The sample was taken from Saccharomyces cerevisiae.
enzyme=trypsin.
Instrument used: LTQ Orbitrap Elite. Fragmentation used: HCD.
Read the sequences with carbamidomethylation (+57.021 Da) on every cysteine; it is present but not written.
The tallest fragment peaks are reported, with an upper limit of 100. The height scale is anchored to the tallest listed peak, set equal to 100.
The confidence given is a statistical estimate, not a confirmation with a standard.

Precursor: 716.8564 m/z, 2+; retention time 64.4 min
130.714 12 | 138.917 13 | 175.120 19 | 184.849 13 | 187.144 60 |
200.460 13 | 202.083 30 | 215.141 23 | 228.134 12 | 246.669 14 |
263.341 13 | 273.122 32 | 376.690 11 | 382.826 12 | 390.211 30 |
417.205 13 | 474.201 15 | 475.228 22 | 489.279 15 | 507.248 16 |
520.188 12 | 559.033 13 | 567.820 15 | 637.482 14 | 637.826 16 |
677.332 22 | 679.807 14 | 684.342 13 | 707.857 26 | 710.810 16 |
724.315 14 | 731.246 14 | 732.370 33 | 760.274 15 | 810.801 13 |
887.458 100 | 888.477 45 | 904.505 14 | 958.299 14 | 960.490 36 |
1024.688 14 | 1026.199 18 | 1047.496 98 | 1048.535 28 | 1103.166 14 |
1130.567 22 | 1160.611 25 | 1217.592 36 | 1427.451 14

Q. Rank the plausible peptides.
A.
1. SANLSK[Succinyl]DQVSQR, highly likely

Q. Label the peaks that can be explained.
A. 175.120 -> y1 | 273.122 -> b3 | 390.211 -> y3 | 489.279 -> y4 | 637.826 -> y10++ | 707.857 -> p-H2O++ | 732.370 -> y6 | 960.490 -> y7 | 1047.496 -> y8 | 1160.611 -> y9